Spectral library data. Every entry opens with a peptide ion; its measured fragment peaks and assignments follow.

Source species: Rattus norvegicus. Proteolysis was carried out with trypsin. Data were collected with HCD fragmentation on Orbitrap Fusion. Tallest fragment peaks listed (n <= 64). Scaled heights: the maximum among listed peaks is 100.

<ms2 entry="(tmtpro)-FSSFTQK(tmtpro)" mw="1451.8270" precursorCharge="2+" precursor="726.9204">
<peak_mz>120.081 136.076 160.179 175.119 175.156 222.157 230.170 233.180 248.194 258.145 293.193 294.197 304.128 305.214 323.224 333.188 372.164 388.288 398.181 404.225 424.287 434.255 451.319 452.282 511.319 513.207 521.303 522.299 523.303 539.315 562.352 579.378 598.353 608.336 626.347 680.426 717.912 722.180 745.420 755.400 773.415 827.495 843.428 846.462 856.452 874.463 891.485 914.526 984.506 1001.558 1002.514 1020.530 1066.541 1067.546 1136.571 1138.577 1140.572 1148.628 1223.659 1276.685 1277.693 1278.689 1294.708 1295.710</peak_mz>
<intensity>19 11 5 9 17 5 100 6 11 5 5 5 5 74 8 6 7 27 6 6 47 6 87 58 10 5 7 4 8 30 18 23 13 13 31 45 5 5 27 6 25 17 6 6 9 20 5 13 5 19 18 10 5 8 6 5 5 10 6 5 9 12 37 60</intensity>
<label>"Imm-F" "" "" "" "" "" "" "" "" "" "" "" "" "intact tag" "" "" "" "" "" "" "a1" "" "y1" "b1" "a2" "" "b2-H2O" "" "" "b2" "y2-NH3" "y2" "a3" "b3-H2O" "b3" "y3" "precursor-H2O++" "" "a4" "b4-H2O" "b4" "y4" "" "a5" "b5-H2O" "b5" "" "y5" "b6-H2O" "y6" "b6" "" "" "" "" "" "" "" "" "" "" "" "" ""</label>
</ms2>
Assignment confidence: 99%

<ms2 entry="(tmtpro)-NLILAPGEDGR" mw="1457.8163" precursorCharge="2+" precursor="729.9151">
<peak_mz>155.081 157.108 158.092 172.108 173.092 175.119 197.103 198.087 214.130 215.114 230.170 232.140 233.180 284.124 305.214 330.141 347.167 353.145 355.160 381.141 391.262 399.151 419.257 420.241 438.161 455.188 456.172 473.199 474.184 504.346 532.341 533.232 552.241 570.251 578.220 596.231 612.273 613.257 617.430 628.399 630.284 641.289 645.425 683.310 684.293 701.321 758.509 814.405 829.546 927.489 1040.573 1137.587 1154.613 1229.659 1280.661 1281.663 1284.673 1285.679 1286.679 1297.686 1298.686 1301.695 1302.699 1303.704</peak_mz>
<intensity>5 2 9 5 2 9 2 3 2 8 5 100 3 8 4 3 14 2 1 3 5 14 37 2 1 2 2 5 2 13 36 2 4 11 1 3 2 9 8 2 22 2 33 2 5 12 23 12 9 8 6 2 2 3 4 5 3 3 6 10 19 10 11 21</intensity>
<label>"int PG" "y1-H2O" "y1-NH3" "" "" "y1" "" "" "y2-H2O" "y2-NH3" "" "y2" "" "int PGE" "intact tag" "y3-NH3" "y3" "" "int APGE" "" "a1" "int PGED" "b1" "" "" "" "int PGEDG" "" "" "a2" "b2" "y5" "" "" "" "" "y6-H2O" "y6-NH3" "a3" "b3-NH3" "y6" "" "b3" "y7-H2O" "y7-NH3" "y7" "b4" "y8" "b5" "y9" "y10" "" "" "" "" "" "" "" "" "" "" "" "" ""</label>
</ms2>
Assignment confidence: 99%

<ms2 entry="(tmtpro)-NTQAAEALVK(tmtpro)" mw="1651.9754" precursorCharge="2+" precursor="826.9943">
<peak_mz>173.150 179.170 201.087 230.114 230.170 232.177 233.180 248.194 272.124 301.150 305.214 343.161 360.203 388.287 391.262 395.722 419.257 451.319 454.192 456.246 476.278 492.309 502.294 520.305 537.331 550.388 604.336 620.368 630.353 648.363 663.472 691.405 702.373 719.400 734.509 762.442 773.413 790.437 845.542 863.551 891.485 902.452 919.480 934.589 962.521 972.504 973.491 990.516 1005.626 1075.605 1085.590 1086.573 1103.601 1202.669 1348.772 1474.827 1475.819 1480.844 1491.844 1492.845 1495.851 1496.857 1497.863 1498.863</peak_mz>
<intensity>4 4 7 3 33 8 16 3 7 3 23 3 9 9 10 5 54 100 3 3 4 13 5 24 9 45 3 12 7 51 25 12 3 50 29 6 3 37 3 12 6 5 58 12 3 4 6 62 8 4 3 4 39 14 3 3 3 3 6 14 5 8 10 11</intensity>
<label>"" "" "int AE" "int TQ" "" "" "" "" "int AAE" "int TQA" "intact tag" "int AAEA" "" "" "a1" "" "b1" "y1" "" "" "" "a2" "b2-H2O" "b2" "" "y2" "" "a3" "b3-H2O" "b3" "y3" "a4" "b4-NH3" "b4" "y4" "a5" "b5-NH3" "b5" "y5-H2O" "y5" "a6" "b6-NH3" "b6" "y6" "a7" "b7-H2O" "b7-NH3" "b7" "y7" "a8" "b8-H2O" "b8-NH3" "b8" "b9" "" "" "" "" "" "" "" "" "" ""</label>
</ms2>
Assignment confidence: 99%